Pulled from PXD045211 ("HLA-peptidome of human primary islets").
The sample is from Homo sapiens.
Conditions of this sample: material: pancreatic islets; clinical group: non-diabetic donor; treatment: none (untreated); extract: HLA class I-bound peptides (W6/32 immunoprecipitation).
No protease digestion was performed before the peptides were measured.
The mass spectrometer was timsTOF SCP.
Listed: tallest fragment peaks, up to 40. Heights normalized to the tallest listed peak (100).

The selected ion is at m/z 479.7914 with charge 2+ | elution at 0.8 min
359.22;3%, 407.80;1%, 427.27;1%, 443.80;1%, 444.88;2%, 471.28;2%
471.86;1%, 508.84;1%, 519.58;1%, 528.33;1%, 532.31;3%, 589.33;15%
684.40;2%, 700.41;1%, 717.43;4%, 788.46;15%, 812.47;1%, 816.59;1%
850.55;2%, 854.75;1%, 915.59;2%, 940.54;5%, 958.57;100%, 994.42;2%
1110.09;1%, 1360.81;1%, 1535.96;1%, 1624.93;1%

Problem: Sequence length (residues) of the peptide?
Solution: Residues: 10.

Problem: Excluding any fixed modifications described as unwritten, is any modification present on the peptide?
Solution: None to report.

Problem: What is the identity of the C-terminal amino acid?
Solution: Lysine, i.e. K.

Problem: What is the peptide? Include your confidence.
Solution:
* GIAKGVGTQK	very strong

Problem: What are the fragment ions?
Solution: 958.57 (precursor), 589.33 (y6), 788.46 (y8), 717.43 (y7), 359.22 (y7++), 532.31 (y5), 684.40 (b8), 471.28 (precursor-NH3++), 700.41 (y7-NH3), 427.27 (b5), 812.47 (b9)

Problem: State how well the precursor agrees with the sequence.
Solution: Since the calculated m/z is 479.7876, the error works out to +7.8 ppm.

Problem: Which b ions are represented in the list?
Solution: b5, b8 and b9.

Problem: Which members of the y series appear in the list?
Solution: y5, y6, y7 and y8.